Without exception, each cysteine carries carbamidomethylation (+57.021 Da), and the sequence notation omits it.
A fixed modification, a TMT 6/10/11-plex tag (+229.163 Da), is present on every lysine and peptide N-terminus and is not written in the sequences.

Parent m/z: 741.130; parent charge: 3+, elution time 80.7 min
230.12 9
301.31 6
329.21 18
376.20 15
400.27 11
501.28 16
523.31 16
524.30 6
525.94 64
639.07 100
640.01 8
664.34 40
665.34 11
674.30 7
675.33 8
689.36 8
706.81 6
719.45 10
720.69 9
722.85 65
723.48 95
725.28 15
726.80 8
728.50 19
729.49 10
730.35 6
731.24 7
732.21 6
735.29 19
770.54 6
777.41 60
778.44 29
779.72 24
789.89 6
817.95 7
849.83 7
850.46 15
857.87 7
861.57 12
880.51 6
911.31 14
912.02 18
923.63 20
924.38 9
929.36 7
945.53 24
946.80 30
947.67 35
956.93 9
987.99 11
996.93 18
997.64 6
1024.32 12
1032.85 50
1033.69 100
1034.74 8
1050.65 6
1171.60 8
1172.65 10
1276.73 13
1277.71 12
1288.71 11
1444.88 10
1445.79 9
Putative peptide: VATYLPAPEGLKFK (99%)
Mods: only the fixed ones | Intensity explained: 55% | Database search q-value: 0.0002 | Protein: Tenascin (TNC, P24821) | Protein positions: 708-721 | Order not fixed by the main ion series: P8-E9, G10-L11
Peak assignments: 301.31 = a1, 329.21 = b1, 376.20 = y1, 400.27 = b2, 501.28 = b3, 523.31 = y2, 524.30 = y2 isotope, 525.94 = y5++, 639.07 = y7++, 664.34 = b4, 665.34 = b4 isotope, 674.30 = y8++, 722.85 = y9++, 735.29 = precursor-H2O+++, 770.54 = y10-H2O++, 777.41 = b5, 778.44 = b5 isotope, 779.72 = y10++, 850.46 = b12++, 880.51 = y3, 912.02 = y12++, 923.63 = b13++, 945.53 = b7, 946.80 = y13++, 1050.65 = y5, 1171.60 = b9, 1276.73 = y7, 1277.71 = y7 isotope, 1444.88 = y9, 1445.79 = y9 isotope

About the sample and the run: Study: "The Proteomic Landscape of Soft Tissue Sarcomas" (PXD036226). Species: Homo sapiens. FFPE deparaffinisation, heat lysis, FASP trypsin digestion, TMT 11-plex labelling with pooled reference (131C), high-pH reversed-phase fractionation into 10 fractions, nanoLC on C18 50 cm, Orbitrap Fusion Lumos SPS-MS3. Sample details: material: formalin-fixed paraffin-embedded tumour tissue; clinical group: soft tissue sarcoma; mixed: 10 sarcoma patient samples plus pooled reference; fraction: high-pH fraction 05. The proteins underwent trypsin digestion. Precursors were fragmented using CID; instrument: Orbitrap Fusion Lumos. Fragment m/z values are accurate only to about 0.5.